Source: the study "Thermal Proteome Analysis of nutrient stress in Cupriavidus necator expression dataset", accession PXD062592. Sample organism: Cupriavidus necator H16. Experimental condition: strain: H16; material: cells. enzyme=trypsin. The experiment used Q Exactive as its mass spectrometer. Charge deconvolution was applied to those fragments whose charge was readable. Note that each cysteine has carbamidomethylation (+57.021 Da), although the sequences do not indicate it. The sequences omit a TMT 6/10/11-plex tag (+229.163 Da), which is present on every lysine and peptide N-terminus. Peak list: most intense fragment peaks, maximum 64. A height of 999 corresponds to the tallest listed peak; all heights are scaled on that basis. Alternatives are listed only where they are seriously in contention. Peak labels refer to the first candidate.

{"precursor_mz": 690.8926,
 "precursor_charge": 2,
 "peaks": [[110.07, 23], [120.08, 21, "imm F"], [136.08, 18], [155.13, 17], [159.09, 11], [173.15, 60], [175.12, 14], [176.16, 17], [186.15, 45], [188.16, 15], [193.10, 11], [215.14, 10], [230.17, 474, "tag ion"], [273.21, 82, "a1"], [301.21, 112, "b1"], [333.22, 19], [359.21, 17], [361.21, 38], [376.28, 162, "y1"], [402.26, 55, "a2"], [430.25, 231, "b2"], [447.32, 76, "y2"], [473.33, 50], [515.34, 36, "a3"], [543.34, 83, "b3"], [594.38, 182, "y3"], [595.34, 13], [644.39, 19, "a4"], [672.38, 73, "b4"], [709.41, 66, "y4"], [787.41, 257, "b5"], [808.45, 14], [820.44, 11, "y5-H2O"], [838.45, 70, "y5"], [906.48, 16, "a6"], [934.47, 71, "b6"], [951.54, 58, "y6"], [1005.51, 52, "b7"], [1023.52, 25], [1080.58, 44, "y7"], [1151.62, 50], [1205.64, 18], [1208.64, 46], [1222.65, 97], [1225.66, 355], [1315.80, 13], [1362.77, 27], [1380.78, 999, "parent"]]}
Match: AEIEDFAK
Confidence: 99%
Could also be: none
Formula: C57[13C]8H103N11[15N]2O19
Explained intensity: 76%
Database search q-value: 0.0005
Protein: Trigger factor (tig, Q0KBK5)
Residues: 384-391
Protein's organism: Cupriavidus necator
Precursor neutral mass: 1379.771 Da
Order taken from the database: none